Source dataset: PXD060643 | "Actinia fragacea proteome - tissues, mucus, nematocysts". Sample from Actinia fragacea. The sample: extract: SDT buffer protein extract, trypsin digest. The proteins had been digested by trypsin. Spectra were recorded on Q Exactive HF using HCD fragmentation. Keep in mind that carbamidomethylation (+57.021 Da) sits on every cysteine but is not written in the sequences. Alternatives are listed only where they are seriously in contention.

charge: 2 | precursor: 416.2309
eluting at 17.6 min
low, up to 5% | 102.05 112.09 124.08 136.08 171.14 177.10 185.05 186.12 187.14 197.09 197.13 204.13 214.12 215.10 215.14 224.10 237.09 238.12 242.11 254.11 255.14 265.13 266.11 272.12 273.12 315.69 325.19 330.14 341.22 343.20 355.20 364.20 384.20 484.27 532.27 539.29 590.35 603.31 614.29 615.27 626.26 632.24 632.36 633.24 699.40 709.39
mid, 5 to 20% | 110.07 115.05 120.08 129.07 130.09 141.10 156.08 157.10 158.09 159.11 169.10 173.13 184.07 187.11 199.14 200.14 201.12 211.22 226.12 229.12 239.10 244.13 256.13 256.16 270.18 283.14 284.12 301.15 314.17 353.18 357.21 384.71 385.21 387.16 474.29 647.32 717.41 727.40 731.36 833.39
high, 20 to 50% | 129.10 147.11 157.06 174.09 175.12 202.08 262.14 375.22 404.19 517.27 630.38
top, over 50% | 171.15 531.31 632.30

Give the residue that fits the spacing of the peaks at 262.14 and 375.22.
Difference 113.08, in line with leucine or isoleucine (L/I) (residue mass 113.08).

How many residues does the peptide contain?
Its length is 8 residues.

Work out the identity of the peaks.
147.11 → y1+ +K
262.14 → y2+ +D
375.22 → y3+ +L
474.29 → y4+ +V
531.31 → y5+ +G
630.38 → y6+ +V
315.69 → y6++
717.41 → y7+ +S
202.08 → b2+ +NS
301.15 → b3+ +V
129.10 → y1-H2O+
130.09 → y1-NH3+
244.13 → y2-H2O+
357.21 → y3-H2O+
699.40 → y7-H2O+
184.07 → b2-H2O+
185.05 → b2-NH3+
283.14 → b3-H2O+
284.12 → b3-NH3+
174.09 → a2+
256.16 → internal VGV
270.18 → internal GVL
343.20 → internal SVGV
385.21 → internal GVLD

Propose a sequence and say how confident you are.
NSVGVLDK 0.99